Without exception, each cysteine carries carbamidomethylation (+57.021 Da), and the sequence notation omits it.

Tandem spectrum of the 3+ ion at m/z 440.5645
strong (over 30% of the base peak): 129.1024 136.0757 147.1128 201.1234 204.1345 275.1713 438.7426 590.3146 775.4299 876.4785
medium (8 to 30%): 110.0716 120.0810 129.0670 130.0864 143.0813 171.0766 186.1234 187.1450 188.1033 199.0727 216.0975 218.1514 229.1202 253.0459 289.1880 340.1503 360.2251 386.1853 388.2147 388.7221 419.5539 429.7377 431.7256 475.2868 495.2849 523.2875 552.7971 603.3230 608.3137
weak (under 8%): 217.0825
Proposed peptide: NTDITGKDSLAGK, 99%
Mods: none
Formula: C54H94N16O22
Precursor error: -0.9 ppm
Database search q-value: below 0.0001
Source protein: Glutamate binding protein of ABC transporter system (FRAAL5714, Q0RDX0)
Precursor neutral mass: 1318.672 Da
Assigned peaks: 147.1128 = y1; 204.1345 = y2; 275.1713 = y3; 475.2868 = y5; 590.3146 = y6; 775.4299 = y8; 388.2147 = y8 2+; 876.4785 = y9; 438.7426 = y9 2+; 495.2849 = y10 2+; 552.7971 = y11 2+; 603.3230 = y12 2+; 216.0975 = b2; 129.1024 = y1-H2O; 130.0864 = y1-NH3; 186.1234 = y2-H2O; 429.7377 = y9-H2O 2+; 199.0727 = b2-NH3; 188.1033 = a2; 129.0670 = AG internal; 201.1234 = SL internal; 217.0825 = TD internal; 229.1202 = DI internal
Further peaks fit a co-eluting peptide: FTHPGTSAYAAAK (3+), giving 218.1514 = y2; 289.1880 = y3; 360.2251 = y4; 386.1853 = b3; 523.2875 = y5

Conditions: The sample material stems from Frankia alni ACN14a. Experimental condition: strain: ACN14a. The digestion used trypsin. These spectra were measured on Q Exactive.